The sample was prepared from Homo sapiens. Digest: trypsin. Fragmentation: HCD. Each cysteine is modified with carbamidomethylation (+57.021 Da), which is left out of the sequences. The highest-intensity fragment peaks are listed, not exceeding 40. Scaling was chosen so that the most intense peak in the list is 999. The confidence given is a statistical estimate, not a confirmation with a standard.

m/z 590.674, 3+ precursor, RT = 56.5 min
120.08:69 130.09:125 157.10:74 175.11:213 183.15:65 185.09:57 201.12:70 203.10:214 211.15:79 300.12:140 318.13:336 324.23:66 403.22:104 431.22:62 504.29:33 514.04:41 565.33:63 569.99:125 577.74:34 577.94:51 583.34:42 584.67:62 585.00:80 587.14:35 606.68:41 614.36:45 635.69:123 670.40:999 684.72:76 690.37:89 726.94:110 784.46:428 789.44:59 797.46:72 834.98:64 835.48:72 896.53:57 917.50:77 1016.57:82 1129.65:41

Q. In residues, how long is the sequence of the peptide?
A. 15 residues long.

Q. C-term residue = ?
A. K, lysine.

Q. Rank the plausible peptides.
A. TTDIPIIVQVWNSRK, probability 99%

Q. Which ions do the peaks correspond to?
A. 504.29 (y4), 690.37 (y5), 789.44 (y6), 917.50 (y7), 1016.57 (y8), 1129.65 (y9), 565.33 (y9++), 670.40 (y11++), 726.94 (y12++), 784.46 (y13++), 834.98 (y14++), 203.10 (b2), 318.13 (b3), 431.22 (b4), 130.09 (y1-NH3), 185.09 (b2-H2O), 300.12 (b3-H2O), 175.11 (a2), 403.22 (a4), 584.67 (precursor-H2O+++), 183.15 (internal IP-CO), 211.15 (internal IP), 324.23 (internal IPI), 585.00 (precursor-H2O+++ isotope), 835.48 (y14++ isotope)

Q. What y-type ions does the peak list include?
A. y4, y5, y6, y7, y8, y9, y11, y12, y13 and y14.

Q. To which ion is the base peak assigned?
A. The peak at m/z 670.40 belongs to y11++, i.e. the last 11 residues (PIIVQVWNSRK), charge 2+.

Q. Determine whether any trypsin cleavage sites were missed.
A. The missed-cleavage count is 1, with no cut after R14.

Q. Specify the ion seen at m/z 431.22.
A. m/z 431.22: b4, the first 4 residues (TTDI), charge 1+.